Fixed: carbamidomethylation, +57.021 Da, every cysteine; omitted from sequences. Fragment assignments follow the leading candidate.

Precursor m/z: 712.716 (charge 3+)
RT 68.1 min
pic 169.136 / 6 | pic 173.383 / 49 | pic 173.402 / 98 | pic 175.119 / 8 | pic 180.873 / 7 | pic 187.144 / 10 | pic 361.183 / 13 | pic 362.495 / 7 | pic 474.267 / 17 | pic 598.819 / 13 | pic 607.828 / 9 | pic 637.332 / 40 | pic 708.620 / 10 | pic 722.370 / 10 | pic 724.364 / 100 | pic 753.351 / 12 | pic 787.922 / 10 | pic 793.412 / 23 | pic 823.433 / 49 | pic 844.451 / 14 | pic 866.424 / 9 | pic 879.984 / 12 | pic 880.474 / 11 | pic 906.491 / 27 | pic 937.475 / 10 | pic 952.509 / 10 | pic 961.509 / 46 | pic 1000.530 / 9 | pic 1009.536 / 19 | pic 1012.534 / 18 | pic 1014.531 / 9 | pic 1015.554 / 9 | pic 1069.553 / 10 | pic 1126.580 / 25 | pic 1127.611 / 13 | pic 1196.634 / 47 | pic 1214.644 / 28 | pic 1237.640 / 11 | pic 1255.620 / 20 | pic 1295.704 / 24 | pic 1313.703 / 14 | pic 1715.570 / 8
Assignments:
* 175.119 = y1+
* 361.183 = y3+
* 474.267 = y4+
* 637.332 = y5+
* 724.364 = y6+
* 823.433 = y7+
* 1009.536 = y9+
* 1237.640 = y11+
* 787.922 = y14++
* 844.451 = y15++
* 879.984 = y16++
* 961.509 = y17++
* 1014.531 = b9+
* 1127.611 = b10+
* 1214.644 = b11+
* 607.828 = b11++
* 1313.703 = b12+
* 722.370 = y13-H2O++
* 952.509 = y17-H2O++
* 1196.634 = b11-H2O+
* 598.819 = b11-H2O++
* 1295.704 = b12-H2O+
* 187.144 = a2+
Possible peptides:
  LTYALISHDLSVVSYLADR	99%
PTMs: none
Formula: C97H154N24O30
Backbone bonds with an ion: 14 of 18
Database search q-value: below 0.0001
Protein's organism: Ferrimicrobium acidiphilum
Neutral mass: 2135.126 Da
Order not shown by the fragments: L1-T2, I6-H8, A17-D18

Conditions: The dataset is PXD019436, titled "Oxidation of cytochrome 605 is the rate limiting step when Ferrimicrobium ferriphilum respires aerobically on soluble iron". The sample analysed here came from Ferrimicrobium acidiphilum DSM 19497. Experimental condition: run type: fraction series; strain: DSM 19497; material: cells; fraction: basic reverse phase fraction 01. Peptides were produced with trypsin as the protease. Spectra were recorded on Orbitrap Fusion using HCD fragmentation.